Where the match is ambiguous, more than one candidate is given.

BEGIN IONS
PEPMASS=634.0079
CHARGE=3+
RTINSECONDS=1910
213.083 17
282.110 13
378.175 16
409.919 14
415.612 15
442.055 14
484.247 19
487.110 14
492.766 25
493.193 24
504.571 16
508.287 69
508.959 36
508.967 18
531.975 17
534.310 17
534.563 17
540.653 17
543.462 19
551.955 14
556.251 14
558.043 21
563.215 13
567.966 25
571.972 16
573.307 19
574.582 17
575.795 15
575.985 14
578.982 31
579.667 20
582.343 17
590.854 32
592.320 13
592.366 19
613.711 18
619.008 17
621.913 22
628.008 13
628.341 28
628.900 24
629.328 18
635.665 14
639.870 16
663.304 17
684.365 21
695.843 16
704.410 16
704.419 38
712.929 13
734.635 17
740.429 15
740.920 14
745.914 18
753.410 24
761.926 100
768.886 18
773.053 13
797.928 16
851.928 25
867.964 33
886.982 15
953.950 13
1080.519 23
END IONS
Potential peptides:
1. RRREIENLILNDPDF - 0.90
Mods: none; Molecular formula: C82H134N26O26; Theoretical neutral mass: 1898.9963 Da; Explained intensity: 23%; Bond coverage: 5 of 14; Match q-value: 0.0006; Measured neutral mass: 1899.002 Da; Order not shown by the fragments: R1-L8, L10-N11, P13-D14
Peak identities: 493.193 y4, 534.310 b8^2+, 590.854 b9^2+, 704.410 b11^2+, 761.926 b12^2+, 867.964 b14^2+, 582.343 b9-NH3^2+, 753.410 b12-NH3^2+, 628.008 prec-H2O^3+, 628.341 prec-NH3^3+

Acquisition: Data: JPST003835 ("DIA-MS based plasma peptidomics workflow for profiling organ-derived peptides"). Material from Mus musculus was analysed. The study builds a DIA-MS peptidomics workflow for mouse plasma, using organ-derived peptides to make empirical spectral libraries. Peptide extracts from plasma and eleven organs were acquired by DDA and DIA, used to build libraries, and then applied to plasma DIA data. Conditions of this sample: material: liver; extract: endogenous peptide extract. Peptides analyzed as is, no protease digest. Instrument = timsTOF HT.